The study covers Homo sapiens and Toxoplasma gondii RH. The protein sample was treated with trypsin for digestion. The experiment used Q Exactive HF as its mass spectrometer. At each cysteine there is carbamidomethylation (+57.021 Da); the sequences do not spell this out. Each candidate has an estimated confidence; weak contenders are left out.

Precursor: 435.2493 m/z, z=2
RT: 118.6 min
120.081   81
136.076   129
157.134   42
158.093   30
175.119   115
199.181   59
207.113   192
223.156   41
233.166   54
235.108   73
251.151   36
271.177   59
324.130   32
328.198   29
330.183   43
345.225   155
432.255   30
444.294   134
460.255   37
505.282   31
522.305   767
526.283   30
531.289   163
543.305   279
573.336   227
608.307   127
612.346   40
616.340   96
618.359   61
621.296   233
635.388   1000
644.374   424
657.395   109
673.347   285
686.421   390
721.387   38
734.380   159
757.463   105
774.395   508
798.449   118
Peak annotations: [(175.119, "y1+"), (522.305, "y4+"), (635.388, "y5+"), (798.449, "y6+"), (235.108, "b2+"), (158.093, "y1-NH3+"), (271.177, "y2-NH3+"), (505.282, "y4-NH3+"), (618.359, "y5-NH3+"), (330.183, "b3-H2O+"), (207.113, "a2+"), (120.081, "imm. F"), (136.076, "imm. Y")]
Best match: AYISFLR (prob. 95%)
Formula: C42H64N10O10
Theoretical neutral mass: 868.4807 Da
Bonds covered: 4 of 6
Source protein: N-terminal acetyltransferase complex subunit NA RG 1, putative (BN1205_064170, B6KDY4)